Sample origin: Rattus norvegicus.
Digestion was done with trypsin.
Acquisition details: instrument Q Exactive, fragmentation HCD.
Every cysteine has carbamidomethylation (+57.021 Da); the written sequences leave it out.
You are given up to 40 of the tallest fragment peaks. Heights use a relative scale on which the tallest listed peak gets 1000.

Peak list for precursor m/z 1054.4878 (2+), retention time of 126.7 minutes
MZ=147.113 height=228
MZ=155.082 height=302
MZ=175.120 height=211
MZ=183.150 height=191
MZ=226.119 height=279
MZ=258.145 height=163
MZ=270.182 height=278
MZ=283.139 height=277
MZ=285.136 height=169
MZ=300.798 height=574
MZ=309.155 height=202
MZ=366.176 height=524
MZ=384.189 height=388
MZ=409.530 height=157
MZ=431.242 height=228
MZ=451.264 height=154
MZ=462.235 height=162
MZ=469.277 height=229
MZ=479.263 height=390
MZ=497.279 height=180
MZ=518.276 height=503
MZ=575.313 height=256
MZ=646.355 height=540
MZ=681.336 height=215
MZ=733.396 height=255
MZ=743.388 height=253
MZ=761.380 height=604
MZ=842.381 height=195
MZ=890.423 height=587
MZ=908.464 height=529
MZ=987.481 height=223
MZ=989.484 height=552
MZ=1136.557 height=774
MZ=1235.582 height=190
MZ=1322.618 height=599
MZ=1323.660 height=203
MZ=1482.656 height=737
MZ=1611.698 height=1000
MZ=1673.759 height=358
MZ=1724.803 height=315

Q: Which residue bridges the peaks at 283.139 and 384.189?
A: The separation is 101.050, consistent with threonine (T) at residue mass 101.048.

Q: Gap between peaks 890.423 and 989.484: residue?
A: Gap 99.061: valine (V), residue mass 99.068.

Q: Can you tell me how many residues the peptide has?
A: It contains 20 residues.

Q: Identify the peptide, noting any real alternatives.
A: GPQTIECWFVEDAGGGGLSK [confident, 99%]

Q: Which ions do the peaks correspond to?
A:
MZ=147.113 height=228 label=y(1)
MZ=155.082 height=302 label=b(2)
MZ=175.120 height=211 label=unassigned
MZ=183.150 height=191 label=unassigned
MZ=226.119 height=279 label=int(PQ)
MZ=258.145 height=163 label=int(GLS)
MZ=270.182 height=278 label=unassigned
MZ=283.139 height=277 label=b(3)
MZ=285.136 height=169 label=unassigned
MZ=300.798 height=574 label=unassigned
MZ=309.155 height=202 label=unassigned
MZ=366.176 height=524 label=b(4)-H2O
MZ=384.189 height=388 label=b(4)
MZ=409.530 height=157 label=unassigned
MZ=431.242 height=228 label=unassigned
MZ=451.264 height=154 label=unassigned
MZ=462.235 height=162 label=unassigned
MZ=469.277 height=229 label=a(5)
MZ=479.263 height=390 label=b(5)-H2O
MZ=497.279 height=180 label=b(5)
MZ=518.276 height=503 label=unassigned
MZ=575.313 height=256 label=y(7)
MZ=646.355 height=540 label=y(8)
MZ=681.336 height=215 label=unassigned
MZ=733.396 height=255 label=unassigned
MZ=743.388 height=253 label=unassigned
MZ=761.380 height=604 label=y(9)
MZ=842.381 height=195 label=unassigned
MZ=890.423 height=587 label=y(10)
MZ=908.464 height=529 label=unassigned
MZ=987.481 height=223 label=unassigned
MZ=989.484 height=552 label=y(11)
MZ=1136.557 height=774 label=y(12)
MZ=1235.582 height=190 label=unassigned
MZ=1322.618 height=599 label=y(13)
MZ=1323.660 height=203 label=unassigned
MZ=1482.656 height=737 label=y(14)
MZ=1611.698 height=1000 label=y(15)
MZ=1673.759 height=358 label=unassigned
MZ=1724.803 height=315 label=y(16)

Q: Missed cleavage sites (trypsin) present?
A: No.

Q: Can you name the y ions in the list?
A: y1, y7, y8, y9, y10, y11, y12, y13, y14, y15 and y16.

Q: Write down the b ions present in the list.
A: b2, b3, b4 and b5.